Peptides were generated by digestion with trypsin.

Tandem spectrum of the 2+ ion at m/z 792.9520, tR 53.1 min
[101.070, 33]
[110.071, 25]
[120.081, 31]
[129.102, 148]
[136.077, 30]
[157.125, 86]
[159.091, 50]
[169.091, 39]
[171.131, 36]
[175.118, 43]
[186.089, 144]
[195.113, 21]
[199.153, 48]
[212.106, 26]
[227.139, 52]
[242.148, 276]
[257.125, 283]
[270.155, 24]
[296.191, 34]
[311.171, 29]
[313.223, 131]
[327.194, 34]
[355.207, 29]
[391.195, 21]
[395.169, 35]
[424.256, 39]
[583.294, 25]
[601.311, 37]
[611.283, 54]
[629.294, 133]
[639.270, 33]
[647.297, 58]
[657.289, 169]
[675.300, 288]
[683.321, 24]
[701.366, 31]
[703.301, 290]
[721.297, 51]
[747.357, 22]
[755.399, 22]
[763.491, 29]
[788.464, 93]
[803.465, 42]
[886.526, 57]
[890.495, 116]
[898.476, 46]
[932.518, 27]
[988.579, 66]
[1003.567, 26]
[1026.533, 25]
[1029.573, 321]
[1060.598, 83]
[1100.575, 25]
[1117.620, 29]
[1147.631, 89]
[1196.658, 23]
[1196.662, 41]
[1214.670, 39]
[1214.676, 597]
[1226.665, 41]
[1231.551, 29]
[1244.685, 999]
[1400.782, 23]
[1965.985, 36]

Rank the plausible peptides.
ALGVPSGLSVSLISER
Estimated confidence: very high

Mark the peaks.
1244.685 -> y12+; 242.148 -> b3+; 890.495 -> y8+; 1147.631 -> y11+; 1060.598 -> y10+; 175.118 -> y1+; 803.465 -> y7+; 1226.665 -> y12-H2O+; 1003.567 -> y9+; 1400.782 -> y14+; 391.195 -> y3+